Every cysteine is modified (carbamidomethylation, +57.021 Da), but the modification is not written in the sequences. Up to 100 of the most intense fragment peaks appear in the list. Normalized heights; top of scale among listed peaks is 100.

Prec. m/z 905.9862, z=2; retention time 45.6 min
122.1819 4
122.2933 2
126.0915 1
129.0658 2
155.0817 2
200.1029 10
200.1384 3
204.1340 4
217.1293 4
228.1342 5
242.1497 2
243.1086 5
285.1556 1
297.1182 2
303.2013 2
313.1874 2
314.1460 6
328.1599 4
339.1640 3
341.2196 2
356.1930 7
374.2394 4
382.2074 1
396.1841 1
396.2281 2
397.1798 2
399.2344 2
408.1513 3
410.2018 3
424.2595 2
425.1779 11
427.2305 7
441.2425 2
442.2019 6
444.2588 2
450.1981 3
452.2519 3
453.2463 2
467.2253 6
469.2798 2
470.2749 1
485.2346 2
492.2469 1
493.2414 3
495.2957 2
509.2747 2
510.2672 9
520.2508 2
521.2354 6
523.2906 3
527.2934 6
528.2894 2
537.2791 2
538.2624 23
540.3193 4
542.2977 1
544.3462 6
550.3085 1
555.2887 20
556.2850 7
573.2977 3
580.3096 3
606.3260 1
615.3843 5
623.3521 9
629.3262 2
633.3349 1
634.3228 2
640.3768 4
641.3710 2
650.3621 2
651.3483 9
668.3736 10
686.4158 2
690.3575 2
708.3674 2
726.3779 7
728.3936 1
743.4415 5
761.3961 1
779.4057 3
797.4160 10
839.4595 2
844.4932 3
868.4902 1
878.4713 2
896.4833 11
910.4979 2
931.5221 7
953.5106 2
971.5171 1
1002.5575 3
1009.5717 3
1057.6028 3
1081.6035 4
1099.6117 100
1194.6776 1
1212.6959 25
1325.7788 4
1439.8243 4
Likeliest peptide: GAAQNIIPASTGAAK[+86.0004]AVGK (confidence 98%)
PTMs: malonylation on K15; Formula: C77H131N23O27; Precursor mass error: -0.3 ppm; Cleavages seen: 9 of 18; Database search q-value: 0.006; Precursor neutral mass: 1809.958 Da
Fragment assignments: 129.0658 is b2, 200.1029 is b3, 204.1340 is y2, 228.1342 is int. AVG, 303.2013 is y3, 314.1460 is int. AQN, 328.1599 is b4, 341.2196 is int. NII, 356.1930 is int. QNI, 374.2394 is y4, 425.1779 is b5-NH3, 427.2305 is int. AQNI, 442.2019 is b5, 469.2798 is int. QNII, 485.2346 is int. PASTGA, 527.2934 is a6, 537.2791 is b6-H2O, 538.2624 is b6-NH3, 555.2887 is b6, 640.3768 is a7, 650.3621 is b7-H2O, 651.3483 is b7-NH3, 668.3736 is b7

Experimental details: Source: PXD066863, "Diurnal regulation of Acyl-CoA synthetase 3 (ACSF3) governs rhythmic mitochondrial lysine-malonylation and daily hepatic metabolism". Sample origin: Mus musculus. Sample details: material: liver; genotype: Acsf3 knockdown (sh-Acsf3); time: 21 hour; extract: anti-malonyl-lysine antibody enrichment; spike-in: heavy SILAC liver reference mix. Proteins were cut into peptides with trypsin. The fragmentation method was HCD, and the measurements were made on Orbitrap Exploris 480.